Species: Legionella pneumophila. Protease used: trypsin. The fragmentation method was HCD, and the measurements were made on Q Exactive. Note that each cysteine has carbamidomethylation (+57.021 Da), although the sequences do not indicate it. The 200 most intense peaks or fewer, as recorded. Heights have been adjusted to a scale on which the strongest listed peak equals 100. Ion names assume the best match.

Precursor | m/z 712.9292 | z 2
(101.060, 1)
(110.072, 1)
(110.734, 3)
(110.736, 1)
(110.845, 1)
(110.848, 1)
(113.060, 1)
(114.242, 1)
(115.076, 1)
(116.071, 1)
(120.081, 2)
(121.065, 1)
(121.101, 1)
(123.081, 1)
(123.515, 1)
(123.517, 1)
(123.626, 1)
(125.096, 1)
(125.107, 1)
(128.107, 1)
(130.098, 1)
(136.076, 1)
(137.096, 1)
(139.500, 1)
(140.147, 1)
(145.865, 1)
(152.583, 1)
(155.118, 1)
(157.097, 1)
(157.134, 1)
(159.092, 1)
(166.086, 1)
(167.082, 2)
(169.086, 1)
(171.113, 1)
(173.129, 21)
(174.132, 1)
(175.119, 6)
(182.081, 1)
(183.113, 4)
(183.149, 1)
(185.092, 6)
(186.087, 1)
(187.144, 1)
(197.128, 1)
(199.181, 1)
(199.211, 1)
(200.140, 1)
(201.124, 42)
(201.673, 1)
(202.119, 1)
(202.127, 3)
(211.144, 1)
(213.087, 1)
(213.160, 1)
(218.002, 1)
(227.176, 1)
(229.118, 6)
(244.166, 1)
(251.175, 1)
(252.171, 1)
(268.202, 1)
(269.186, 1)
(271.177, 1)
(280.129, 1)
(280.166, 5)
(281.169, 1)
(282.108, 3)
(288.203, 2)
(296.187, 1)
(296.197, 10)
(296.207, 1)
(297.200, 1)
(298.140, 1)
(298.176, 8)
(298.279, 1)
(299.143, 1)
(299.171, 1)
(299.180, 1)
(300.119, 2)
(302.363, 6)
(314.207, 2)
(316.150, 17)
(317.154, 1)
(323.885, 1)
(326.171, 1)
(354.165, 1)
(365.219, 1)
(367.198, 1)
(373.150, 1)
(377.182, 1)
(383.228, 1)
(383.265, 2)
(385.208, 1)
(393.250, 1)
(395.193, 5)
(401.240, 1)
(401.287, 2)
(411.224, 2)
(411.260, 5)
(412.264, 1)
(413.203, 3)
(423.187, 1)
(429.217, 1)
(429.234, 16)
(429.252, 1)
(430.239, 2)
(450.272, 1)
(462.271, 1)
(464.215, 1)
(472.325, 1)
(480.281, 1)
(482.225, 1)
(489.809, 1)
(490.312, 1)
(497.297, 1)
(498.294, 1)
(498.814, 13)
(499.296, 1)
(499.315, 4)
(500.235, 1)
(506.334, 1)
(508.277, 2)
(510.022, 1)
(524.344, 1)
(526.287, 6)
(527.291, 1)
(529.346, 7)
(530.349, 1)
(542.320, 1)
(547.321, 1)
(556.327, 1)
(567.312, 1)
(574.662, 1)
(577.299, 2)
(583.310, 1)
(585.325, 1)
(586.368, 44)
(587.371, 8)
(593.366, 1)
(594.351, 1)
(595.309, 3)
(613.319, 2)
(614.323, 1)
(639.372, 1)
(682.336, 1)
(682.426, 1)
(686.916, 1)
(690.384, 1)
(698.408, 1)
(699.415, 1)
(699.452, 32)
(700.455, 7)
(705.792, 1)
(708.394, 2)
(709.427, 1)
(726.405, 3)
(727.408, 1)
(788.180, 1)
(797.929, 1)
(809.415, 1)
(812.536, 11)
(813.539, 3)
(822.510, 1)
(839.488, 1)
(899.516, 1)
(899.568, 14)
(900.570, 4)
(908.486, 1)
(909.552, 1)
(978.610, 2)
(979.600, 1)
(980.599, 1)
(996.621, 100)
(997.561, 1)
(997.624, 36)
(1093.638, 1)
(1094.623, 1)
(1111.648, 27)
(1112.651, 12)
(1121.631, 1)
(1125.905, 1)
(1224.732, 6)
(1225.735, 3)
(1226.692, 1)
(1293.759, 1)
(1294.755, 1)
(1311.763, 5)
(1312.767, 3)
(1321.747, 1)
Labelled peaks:
157.097  int PS-CO
167.082  int PS-H2O
171.113  int LG
173.129  a2+
174.132  a2+ M+1
175.119  y1+
183.113  b2-H2O+
185.092  int PS
186.087  int GGA
199.181  int LL-CO
201.124  b2+
202.127  b2+ M+1
213.087  int DP
227.176  int LL
229.118  int ID
271.177  y2-NH3+
280.166  int PSL-H2O
281.169  int PSL-H2O M+1
282.108  int DPS-H2O
288.203  y2+
296.197  b3-H2O+
297.200  b3-H2O+ M+1
298.140  int SID-H2O
298.176  int PSL
299.143  int SID-H2O M+1
299.171  int LGGA
300.119  int DPS
314.207  b3+
316.150  int SID
317.154  int SID M+1
326.171  int IDP
401.240  a4+
401.287  y3+
411.224  b4-H2O+
411.260  int PSLL
412.264  int PSLL M+1
413.203  int SIDP
429.234  b4+
430.239  b4+ M+1
472.325  y4+
489.809  y10-H2O++
490.312  y10-H2O++ M+1
498.294  a5+
498.814  y10++
499.296  a5+ M+1
499.315  y10++ M+1
508.277  b5-H2O+
526.287  b5+
527.291  b5+ M+1
529.346  y5+
530.349  y5+ M+1
547.321  y11-H2O++
556.327  y11++
585.325  a6+
586.368  y6+
587.371  y6+ M+1
595.309  b6-H2O+
613.319  b6+
614.323  b6+ M+1
682.426  y7-NH3+
698.408  a7+
699.452  y7+
700.455  y7+ M+1
708.394  b7-H2O+
726.405  b7+
727.408  b7+ M+1
812.536  y8+
813.539  y8+ M+1
839.488  b8+
899.568  y9+
900.570  y9+ M+1
978.610  y10-H2O+
979.600  y10-NH3+
980.599  y10-NH3+ M+1
996.621  y10+
997.624  y10+ M+1
1093.638  y11-H2O+
1094.623  y11-NH3+
1111.648  y11+
1112.651  y11+ M+1
1224.732  y12+
1225.735  y12+ M+1
1293.759  y13-H2O+
1294.755  y13-H2O+ M+1
1311.763  y13+
1312.767  y13+ M+1
Best match: ISIDPSLLGGALIR - high
Mods: none
Calculated mass: 1423.8399 Da
Bonds covered: 13 of 13
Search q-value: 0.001
Source protein: ATP synthase subunit delta (atpH, Q5ZR98)
Position in protein: 144-157
Species: Legionella pneumophila